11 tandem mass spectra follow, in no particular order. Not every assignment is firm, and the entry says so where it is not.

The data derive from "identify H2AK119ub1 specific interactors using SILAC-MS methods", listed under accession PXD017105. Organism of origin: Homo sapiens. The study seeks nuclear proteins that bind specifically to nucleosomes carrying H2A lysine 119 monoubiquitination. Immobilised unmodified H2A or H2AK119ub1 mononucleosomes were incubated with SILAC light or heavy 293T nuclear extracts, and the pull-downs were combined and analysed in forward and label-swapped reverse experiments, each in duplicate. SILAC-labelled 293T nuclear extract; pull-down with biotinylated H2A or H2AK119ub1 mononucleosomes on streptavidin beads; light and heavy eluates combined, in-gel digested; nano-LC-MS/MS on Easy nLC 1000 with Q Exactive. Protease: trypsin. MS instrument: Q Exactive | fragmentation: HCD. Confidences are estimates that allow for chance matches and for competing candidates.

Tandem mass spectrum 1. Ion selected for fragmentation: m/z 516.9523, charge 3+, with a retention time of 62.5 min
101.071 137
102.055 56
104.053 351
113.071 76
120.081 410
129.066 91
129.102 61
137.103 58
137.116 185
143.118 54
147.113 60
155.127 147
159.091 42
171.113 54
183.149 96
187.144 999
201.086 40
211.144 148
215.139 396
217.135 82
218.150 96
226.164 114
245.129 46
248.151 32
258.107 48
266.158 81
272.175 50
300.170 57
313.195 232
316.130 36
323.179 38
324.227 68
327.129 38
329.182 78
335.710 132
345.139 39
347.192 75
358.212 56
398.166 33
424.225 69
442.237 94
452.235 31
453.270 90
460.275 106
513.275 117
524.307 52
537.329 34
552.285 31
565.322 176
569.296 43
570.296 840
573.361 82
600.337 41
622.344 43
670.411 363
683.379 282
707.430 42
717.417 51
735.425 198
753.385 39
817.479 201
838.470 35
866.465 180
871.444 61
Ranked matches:
* K(+8)EWLLGMLGAESAK(+8)	confident, 99%
PTMs: a heavy SILAC label on K1 and a heavy SILAC label on K14
Chemical formula: C57[13C]12H113N13[15N]4O20S
Precursor error: -0.1 ppm
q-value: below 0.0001
Source protein: DNA topoisomerase 2-alpha (TOP2A, P11388)
Location: 1034-1047
Residues the ladder does not order: K1-E2
Fragment assignments: 155.127 [y1], 226.164 [y2], 313.195 [y3], 442.237 [y4], 513.275 [y5], 570.296 [y6], 683.379 [y7], 871.444 [y9], 266.158 [b2], 452.235 [b3], 565.322 [b4], 735.425 [b6], 866.465 [b7], 137.116 [y1-18], 424.225 [y4-18], 552.285 [y6-18], 248.151 [b2-18], 717.417 [b6-18], 537.329 [a4], 707.430 [a6], 838.470 [a7], 258.107 [internal-GAE], 345.139 [internal-GAES], 102.055 [immonium E], 104.053 [immonium M], 159.091 [immonium W]

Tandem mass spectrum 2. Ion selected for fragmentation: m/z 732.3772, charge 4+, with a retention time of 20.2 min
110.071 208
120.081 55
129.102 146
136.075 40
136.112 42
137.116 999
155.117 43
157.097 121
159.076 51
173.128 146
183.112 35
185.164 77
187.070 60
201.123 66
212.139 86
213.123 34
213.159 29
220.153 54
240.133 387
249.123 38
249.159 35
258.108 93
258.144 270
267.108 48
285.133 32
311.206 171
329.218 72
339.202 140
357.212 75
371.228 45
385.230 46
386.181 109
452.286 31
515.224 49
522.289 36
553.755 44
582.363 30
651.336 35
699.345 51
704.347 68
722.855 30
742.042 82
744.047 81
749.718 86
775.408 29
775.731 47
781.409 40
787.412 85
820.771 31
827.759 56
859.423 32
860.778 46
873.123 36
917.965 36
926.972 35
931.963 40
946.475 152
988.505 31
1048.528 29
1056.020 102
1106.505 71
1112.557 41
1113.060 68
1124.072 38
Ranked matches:
* GISLNPEQWSQLKEQISD(cam)IDDAVRK	doubtful, 15%
* GISLNPEQWSQLKEQISDIDD(cam)AVRK	doubtful, 10%
* GISLNPEQWSQLKEQISDID(cam)DAVRK	doubtful, 10%
Positional isomers that this scan does not fully resolve.
Fragment assignments, assuming the first: 988.505 [y8], 787.412 [y13^2], 258.144 [b3], 371.228 [b4], 1056.020 [b18^2], 129.102 [y1-18], 240.133 [b3-18], 917.965 [b16-17^2]

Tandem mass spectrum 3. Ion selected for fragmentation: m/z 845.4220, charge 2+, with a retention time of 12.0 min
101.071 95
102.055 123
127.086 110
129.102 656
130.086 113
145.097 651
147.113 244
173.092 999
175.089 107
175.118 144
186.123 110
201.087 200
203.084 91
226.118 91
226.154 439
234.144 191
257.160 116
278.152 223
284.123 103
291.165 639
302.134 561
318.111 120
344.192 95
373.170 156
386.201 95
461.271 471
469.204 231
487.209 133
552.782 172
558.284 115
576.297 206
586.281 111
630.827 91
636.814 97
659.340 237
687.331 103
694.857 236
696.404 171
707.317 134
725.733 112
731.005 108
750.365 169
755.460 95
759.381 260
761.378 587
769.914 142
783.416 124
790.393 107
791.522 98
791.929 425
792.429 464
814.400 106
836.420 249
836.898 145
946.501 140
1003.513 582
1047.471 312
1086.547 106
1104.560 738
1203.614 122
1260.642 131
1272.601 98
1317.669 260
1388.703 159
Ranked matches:
* TAEAGGVTGK(cam)GQDGIGSK	leaning, 75%
Fragment assignments: 147.113 [y1], 234.144 [y2], 291.165 [y3], 461.271 [y5], 576.297 [y6], 761.378 [y8], 946.501 [y9], 1003.513 [y10], 1104.560 [y11], 552.782 [y11^2], 1260.642 [y13], 630.827 [y13^2], 1317.669 [y14], 659.340 [y14^2], 1388.703 [y15], 694.857 [y15^2], 759.381 [y16^2], 173.092 [b2], 302.134 [b3], 373.170 [b4], 487.209 [b6], 586.281 [b7], 687.331 [b8], 129.102 [y1-18], 130.086 [y1-17], 558.284 [y6-18], 1086.547 [y11-18], 284.123 [b3-18], 469.204 [b6-18], 145.097 [a2], 836.420 [parent-18^2], 201.087 [internal-AE], 344.192 [internal-TGK(cam)], 101.071 [immonium Q], 102.055 [immonium E]

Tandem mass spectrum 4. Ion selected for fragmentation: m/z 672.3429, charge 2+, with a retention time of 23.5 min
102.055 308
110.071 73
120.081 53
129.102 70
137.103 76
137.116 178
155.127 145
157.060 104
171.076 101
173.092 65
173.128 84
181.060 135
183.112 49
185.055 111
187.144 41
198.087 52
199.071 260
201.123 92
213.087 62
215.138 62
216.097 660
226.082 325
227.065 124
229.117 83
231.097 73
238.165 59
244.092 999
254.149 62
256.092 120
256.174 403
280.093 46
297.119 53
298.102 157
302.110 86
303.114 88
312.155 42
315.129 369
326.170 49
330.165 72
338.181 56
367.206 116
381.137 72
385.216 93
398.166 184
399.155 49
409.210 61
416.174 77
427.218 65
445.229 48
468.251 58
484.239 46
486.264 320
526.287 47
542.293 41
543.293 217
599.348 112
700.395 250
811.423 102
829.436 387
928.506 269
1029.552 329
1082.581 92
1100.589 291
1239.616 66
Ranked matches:
* NEATVETLTETK(+8)	confident, 99%
PTMs: a heavy SILAC label on K12
Chemical formula: C49[13C]6H94N12[15N]2O24
Precursor error: +0.4 ppm
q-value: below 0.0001
Source protein: ATP-dependent RNA helicase DDX24 (DDX24, Q9GZR7)
Location: 556-567
Residues the ladder does not order: N1-E2
Fragment assignments: 155.127 [y1], 256.174 [y2], 385.216 [y3], 486.264 [y4], 599.348 [y5], 700.395 [y6], 829.436 [y7], 928.506 [y8], 1029.552 [y9], 1100.589 [y10], 244.092 [b2], 315.129 [b3], 416.174 [b4], 137.116 [y1-18], 238.165 [y2-18], 367.206 [y3-18], 468.251 [y4-18], 811.423 [y7-18], 1082.581 [y10-18], 226.082 [b2-18], 227.065 [b2-17], 297.119 [b3-18], 298.102 [b3-17], 398.166 [b4-18], 216.097 [a2], 173.092 [internal-AT], 173.128 [internal-TV-28], 183.112 [internal-TV-18], 187.144 [internal-TL-28], 201.123 [internal-TV], 213.087 [internal-ET-18], 215.138 [internal-TL], 229.117 [internal-VE], 231.097 [internal-ET], 312.155 [internal-TVE-18], 330.165 [internal-TVE], 445.229 [internal-ETLT], 102.055 [immonium E]

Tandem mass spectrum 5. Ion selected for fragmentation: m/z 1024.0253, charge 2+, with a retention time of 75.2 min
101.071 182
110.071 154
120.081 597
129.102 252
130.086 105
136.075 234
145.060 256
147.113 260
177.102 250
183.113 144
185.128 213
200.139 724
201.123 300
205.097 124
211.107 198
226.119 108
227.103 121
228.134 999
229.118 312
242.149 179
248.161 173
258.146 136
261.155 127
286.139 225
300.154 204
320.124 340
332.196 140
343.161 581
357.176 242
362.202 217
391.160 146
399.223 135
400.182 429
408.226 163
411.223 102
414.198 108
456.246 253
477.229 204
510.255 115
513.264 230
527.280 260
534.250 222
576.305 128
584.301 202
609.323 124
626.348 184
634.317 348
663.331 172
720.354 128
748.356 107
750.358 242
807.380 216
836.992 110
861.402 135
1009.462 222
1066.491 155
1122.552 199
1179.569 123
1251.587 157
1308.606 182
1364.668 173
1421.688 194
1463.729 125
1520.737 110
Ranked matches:
* NLDLAVLE(cam)LMQSSVDNTK	tentative, 55%
* NLDLAVLELM(cam)QSSVDNTK	doubtful, 10%
Positional isomers that this scan does not fully resolve.
Fragment assignments, assuming the first: 147.113 [y1], 248.161 [y2], 362.202 [y3], 477.229 [y4], 576.305 [y5], 663.331 [y6], 750.358 [y7], 1009.462 [y9], 1122.552 [y10], 1308.606 [y11], 1421.688 [y12], 228.134 [b2], 343.161 [b3], 456.246 [b4], 527.280 [b5], 626.348 [b6], 129.102 [y1-18], 130.086 [y1-17], 861.402 [y8-17], 211.107 [b2-17], 510.255 [b5-17], 609.323 [b6-17], 200.139 [a2], 185.128 [internal-LA], 201.123 [internal-LD-28], 229.118 [internal-LD], 300.154 [internal-LE(cam)], 399.223 [internal-VLE(cam)], 101.071 [immonium Q]

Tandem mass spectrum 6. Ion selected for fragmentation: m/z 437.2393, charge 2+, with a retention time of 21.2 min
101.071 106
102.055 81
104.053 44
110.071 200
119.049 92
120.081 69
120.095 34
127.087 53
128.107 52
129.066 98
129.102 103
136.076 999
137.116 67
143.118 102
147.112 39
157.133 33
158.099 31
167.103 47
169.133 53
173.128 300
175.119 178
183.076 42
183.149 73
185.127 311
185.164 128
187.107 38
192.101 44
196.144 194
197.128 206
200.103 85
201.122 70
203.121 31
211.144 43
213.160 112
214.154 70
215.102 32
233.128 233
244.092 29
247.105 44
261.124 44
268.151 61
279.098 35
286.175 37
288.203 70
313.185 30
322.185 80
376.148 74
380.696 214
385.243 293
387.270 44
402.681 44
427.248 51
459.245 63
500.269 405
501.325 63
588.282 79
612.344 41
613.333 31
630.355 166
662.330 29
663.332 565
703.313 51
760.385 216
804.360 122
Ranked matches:
* LPYDVTR(+10)	confident, 99%
PTMs: a heavy SILAC label on R7
Chemical formula: C33[13C]6H62N6[15N]4O12
Precursor error: +1.0 ppm
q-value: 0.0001
Residues the ladder does not order: none
Fragment assignments: 185.127 [y1], 286.175 [y2], 385.243 [y3], 500.269 [y4], 663.332 [y5], 760.385 [y6], 380.696 [y6^2], 211.144 [b2], 183.149 [a2], 173.128 [internal-VT-28], 187.107 [internal-DV-28], 201.122 [internal-VT], 215.102 [internal-DV], 233.128 [internal-PY-28], 261.124 [internal-PY], 279.098 [internal-YD], 376.148 [internal-PYD], 136.076 [immonium Y]

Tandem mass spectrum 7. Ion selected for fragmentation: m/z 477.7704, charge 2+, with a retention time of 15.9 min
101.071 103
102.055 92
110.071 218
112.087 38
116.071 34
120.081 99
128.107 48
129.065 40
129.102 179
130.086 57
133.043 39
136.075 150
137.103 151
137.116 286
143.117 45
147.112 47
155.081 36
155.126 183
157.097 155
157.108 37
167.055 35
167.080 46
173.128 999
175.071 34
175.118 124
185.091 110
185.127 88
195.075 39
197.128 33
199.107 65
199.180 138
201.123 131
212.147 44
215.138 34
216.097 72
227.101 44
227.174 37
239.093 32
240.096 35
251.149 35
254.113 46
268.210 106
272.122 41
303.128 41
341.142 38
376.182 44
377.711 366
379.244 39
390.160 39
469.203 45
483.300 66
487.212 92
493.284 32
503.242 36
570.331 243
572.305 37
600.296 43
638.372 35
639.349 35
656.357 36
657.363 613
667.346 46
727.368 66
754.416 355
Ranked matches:
* SLPSSSQLK(+8)	confident, 99%
PTMs: a heavy SILAC label on K9
Chemical formula: C34[13C]6H71N9[15N]2O15
Precursor error: -1.1 ppm
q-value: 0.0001
Source protein: Protein ELYS (AHCTF1, Q8WYP5)
Location: 1150-1158
Residues the ladder does not order: S1-L2, S6-Q7
Fragment assignments: 155.126 [y1], 268.210 [y2], 483.300 [y4], 570.331 [y5], 657.363 [y6], 754.416 [y7], 377.711 [y7^2], 201.123 [b2], 137.116 [y1-18], 379.244 [y3-17], 639.349 [y6-18], 173.128 [a2], 157.097 [internal-PS-28], 167.080 [internal-PS-18], 175.071 [internal-SS], 185.091 [internal-PS], 216.097 [internal-SQ], 254.113 [internal-PSS-18], 272.122 [internal-PSS], 303.128 [internal-SSQ], 390.160 [internal-SSSQ], 487.212 [internal-PSSSQ], 600.296 [internal-PSSSQL], 101.071 [immonium Q]

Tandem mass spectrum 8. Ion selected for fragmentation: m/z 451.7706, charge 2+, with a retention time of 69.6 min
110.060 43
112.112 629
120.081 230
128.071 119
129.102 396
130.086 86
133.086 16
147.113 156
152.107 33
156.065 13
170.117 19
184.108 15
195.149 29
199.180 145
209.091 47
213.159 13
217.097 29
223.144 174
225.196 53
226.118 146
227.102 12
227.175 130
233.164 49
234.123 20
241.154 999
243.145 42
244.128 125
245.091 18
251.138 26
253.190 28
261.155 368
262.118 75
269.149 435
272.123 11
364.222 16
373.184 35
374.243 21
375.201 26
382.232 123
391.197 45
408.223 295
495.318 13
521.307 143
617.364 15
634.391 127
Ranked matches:
* (+26)-ELLIFNK	fairly confident, 90%
PTMs: an acetaldehyde adduct on the N-terminus
Precursor error: -0.7 ppm
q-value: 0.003
Source protein: Poly [ADP-ribose] polymerase 1 (PARP1, P09874)
Location: 263-269
Residues the ladder does not order: none
Fragment assignments: 147.113 [y1], 261.155 [y2], 408.223 [y3], 521.307 [y4], 634.391 [y5], 374.243 [y6^2], 156.065 [b1], 269.149 [b2], 382.232 [b3], 495.318 [b4], 129.102 [y1-18], 130.086 [y1-17], 243.145 [y2-18], 244.128 [y2-17], 391.197 [y3-17], 617.364 [y5-17], 251.138 [b2-18], 364.222 [b3-18], 128.071 [a1], 241.154 [a2], 199.180 [internal-LL-28], 227.175 [internal-LL], 234.123 [internal-FN-28], 262.118 [internal-FN], 375.201 [internal-IFN], 120.081 [immonium F]

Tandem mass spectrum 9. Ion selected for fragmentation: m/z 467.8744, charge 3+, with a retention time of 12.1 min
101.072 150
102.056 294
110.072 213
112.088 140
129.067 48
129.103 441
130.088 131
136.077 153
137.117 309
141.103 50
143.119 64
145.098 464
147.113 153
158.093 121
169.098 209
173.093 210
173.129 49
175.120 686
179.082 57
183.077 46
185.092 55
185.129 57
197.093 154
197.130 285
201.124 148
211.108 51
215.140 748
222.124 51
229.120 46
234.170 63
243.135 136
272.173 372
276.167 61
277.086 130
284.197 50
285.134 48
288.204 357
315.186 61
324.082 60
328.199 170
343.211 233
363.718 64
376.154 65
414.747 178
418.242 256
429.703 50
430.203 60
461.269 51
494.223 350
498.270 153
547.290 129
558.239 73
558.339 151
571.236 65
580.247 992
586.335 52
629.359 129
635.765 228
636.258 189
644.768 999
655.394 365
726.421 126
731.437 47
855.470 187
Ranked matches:
* IEGDETSTEAATR, carrying a sodium ion in place of a proton (+21.982 Da) at an undetermined site	fairly confident, 90%
Source protein: DNA-directed RNA polymerases I, II, and III subunit RPABC3 (POLR2H, P52434)
Location: 99-111
Fragment assignments: 175.120 [y1], 276.167 [y2], 418.242 [y4], 285.134 [y5^2], 429.703 [y8^2], 494.223 [y9^2], 580.247 [y11^2], 644.768 [y12^2], 243.135 [b2], 158.093 [y1-17], 571.236 [y11-18^2], 635.765 [y12-18^2], 636.258 [y12-17^2], 215.140 [a2], 145.098 [internal-AT-28], 173.093 [internal-AT], 102.056 [immonium E], 112.088 [immonium R-17]

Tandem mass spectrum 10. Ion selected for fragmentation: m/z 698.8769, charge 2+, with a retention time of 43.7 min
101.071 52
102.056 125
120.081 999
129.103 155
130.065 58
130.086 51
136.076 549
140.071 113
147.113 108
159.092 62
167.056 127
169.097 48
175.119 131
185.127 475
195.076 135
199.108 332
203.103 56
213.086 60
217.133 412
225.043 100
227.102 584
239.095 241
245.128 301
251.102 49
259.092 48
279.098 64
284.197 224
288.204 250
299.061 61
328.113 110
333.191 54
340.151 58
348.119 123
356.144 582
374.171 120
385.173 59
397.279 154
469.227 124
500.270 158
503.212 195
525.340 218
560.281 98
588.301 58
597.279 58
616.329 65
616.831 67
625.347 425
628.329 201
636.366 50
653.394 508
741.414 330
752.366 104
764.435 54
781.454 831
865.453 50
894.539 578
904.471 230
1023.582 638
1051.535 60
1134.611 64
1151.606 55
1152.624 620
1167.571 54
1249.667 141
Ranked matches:
* FPEEIQQQIVR(+10)	confident, 99%
PTMs: a heavy SILAC label on R11
Chemical formula: C56[13C]6H99N13[15N]4O19
Precursor error: +0.5 ppm
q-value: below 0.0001
Source protein: AP-3 complex subunit sigma-2 (AP3S2, P59780)
Location: 23-33
Residues the ladder does not order: none
Fragment assignments: 185.127 [y1], 284.197 [y2], 397.279 [y3], 525.340 [y4], 653.394 [y5], 781.454 [y6], 894.539 [y7], 1023.582 [y8], 1152.624 [y9], 1249.667 [y10], 625.347 [y10^2], 245.128 [b2], 374.171 [b3], 503.212 [b4], 636.366 [y5-17], 764.435 [y6-17], 1134.611 [y9-18], 616.831 [y10-17^2], 217.133 [a2], 199.108 [internal-PE-28], 227.102 [internal-PE], 259.092 [internal-EE], 356.144 [internal-PEE], 469.227 [internal-PEEI], 101.071 [immonium Q], 102.056 [immonium E], 120.081 [immonium F]

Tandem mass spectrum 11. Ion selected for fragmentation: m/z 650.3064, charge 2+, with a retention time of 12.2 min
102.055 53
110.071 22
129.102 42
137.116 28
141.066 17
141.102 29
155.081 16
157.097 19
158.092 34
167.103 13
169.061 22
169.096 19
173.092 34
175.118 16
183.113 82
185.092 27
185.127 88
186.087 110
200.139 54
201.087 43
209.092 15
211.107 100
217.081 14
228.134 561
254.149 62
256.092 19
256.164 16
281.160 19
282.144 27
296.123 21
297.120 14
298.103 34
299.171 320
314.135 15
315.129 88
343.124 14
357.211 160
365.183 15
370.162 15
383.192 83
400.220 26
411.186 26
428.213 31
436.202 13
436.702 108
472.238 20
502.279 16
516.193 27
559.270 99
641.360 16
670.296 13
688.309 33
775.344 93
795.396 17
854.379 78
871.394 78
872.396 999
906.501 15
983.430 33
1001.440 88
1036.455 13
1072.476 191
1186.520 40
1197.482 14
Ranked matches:
* INAEPSESDTAR(+10)	confident, 99%
PTMs: a heavy SILAC label on R12
Chemical formula: C45[13C]6H84N12[15N]4O23
Precursor error: +0.3 ppm
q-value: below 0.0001
Source protein: Cytosolic carboxypeptidase 1 (AGTPBP1, Q9UPW5)
Location: 28-39
Residues the ladder does not order: none
Fragment assignments: 185.127 [y1], 256.164 [y2], 357.211 [y3], 472.238 [y4], 559.270 [y5], 688.309 [y6], 775.344 [y7], 872.396 [y8], 436.702 [y8^2], 1001.440 [y9], 1072.476 [y10], 1186.520 [y11], 228.134 [b2], 299.171 [b3], 428.213 [b4], 670.296 [y6-18], 854.379 [y8-18], 983.430 [y9-18], 211.107 [b2-17], 281.160 [b3-18], 282.144 [b3-17], 411.186 [b4-17], 200.139 [a2], 400.220 [a4], 155.081 [internal-TA-18], 157.097 [internal-PS-28], 158.092 [internal-NA-28], 173.092 [internal-TA], 185.092 [internal-PS], 186.087 [internal-NA], 201.087 [internal-AE], 217.081 [internal-SE], 296.123 [internal-EPS-18], 297.120 [internal-NAE-18], 314.135 [internal-EPS], 315.129 [internal-NAE], 516.193 [internal-PSESD], 102.055 [immonium E]